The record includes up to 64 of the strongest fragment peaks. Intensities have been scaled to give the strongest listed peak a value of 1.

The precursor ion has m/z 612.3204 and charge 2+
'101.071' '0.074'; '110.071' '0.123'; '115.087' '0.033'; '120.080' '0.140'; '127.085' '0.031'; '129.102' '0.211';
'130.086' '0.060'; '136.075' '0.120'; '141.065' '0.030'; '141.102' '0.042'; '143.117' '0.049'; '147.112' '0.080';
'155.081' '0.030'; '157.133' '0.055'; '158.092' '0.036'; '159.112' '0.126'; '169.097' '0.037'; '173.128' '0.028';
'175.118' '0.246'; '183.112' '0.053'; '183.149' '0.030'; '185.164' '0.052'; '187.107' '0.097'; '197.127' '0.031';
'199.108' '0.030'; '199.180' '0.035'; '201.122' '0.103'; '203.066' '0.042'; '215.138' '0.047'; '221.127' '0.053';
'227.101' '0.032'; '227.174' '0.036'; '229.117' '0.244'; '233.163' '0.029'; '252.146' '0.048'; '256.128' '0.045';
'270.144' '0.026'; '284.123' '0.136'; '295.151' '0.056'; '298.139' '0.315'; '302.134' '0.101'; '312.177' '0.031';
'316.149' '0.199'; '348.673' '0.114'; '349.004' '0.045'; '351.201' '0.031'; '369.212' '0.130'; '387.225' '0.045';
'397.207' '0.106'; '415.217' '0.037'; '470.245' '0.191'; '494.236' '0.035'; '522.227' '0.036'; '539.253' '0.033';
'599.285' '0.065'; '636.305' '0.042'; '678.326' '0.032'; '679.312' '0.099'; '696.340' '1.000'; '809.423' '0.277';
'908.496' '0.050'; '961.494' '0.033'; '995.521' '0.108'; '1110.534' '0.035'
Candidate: LDSVLPESAHR, secure, 99%
Modifications: none; Monoisotopic mass: 1222.6306 Da; Precursor error: -3.6 ppm; Matched intensity: 69%; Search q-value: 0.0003; Organism: Homo sapiens; Neutral mass: 1222.626 Da; Cleavage: one end was not made by the enzyme; Residues the ladder does not order: L1-D2, S8-A9
Explained peaks:
175.118: y1+
312.177: y2+
470.245: y4+
599.285: y5+
696.340: y6+
348.673: y6++
809.423: y7+
908.496: y8+
995.521: y9+
229.117: b2+
316.149: b3+
415.217: b4+
158.092: y1-NH3+
295.151: y2-NH3+
678.326: y6-H2O+
679.312: y6-NH3+
298.139: b3-H2O+
397.207: b4-H2O+
201.122: a2+
387.225: a4+
159.112: internal-SV-CO
169.097: internal-SV-H2O
187.107: internal-SV
199.108: internal-PE-CO
203.066: internal-DS
227.101: internal-PE
284.123: internal-DSV-H2O
302.134: internal-DSV
522.227: internal-PESAH
110.071: immonium H

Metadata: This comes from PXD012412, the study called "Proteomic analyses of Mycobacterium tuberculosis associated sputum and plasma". Species listed for the study: Mycobacterium tuberculosis and Homo sapiens. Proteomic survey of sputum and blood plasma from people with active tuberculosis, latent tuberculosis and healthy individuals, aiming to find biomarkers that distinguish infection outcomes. Recorded for this sample: extract: FASP tryptic digest. Enzyme: trypsin. MS2 spectra: HCD, acquired on Q Exactive.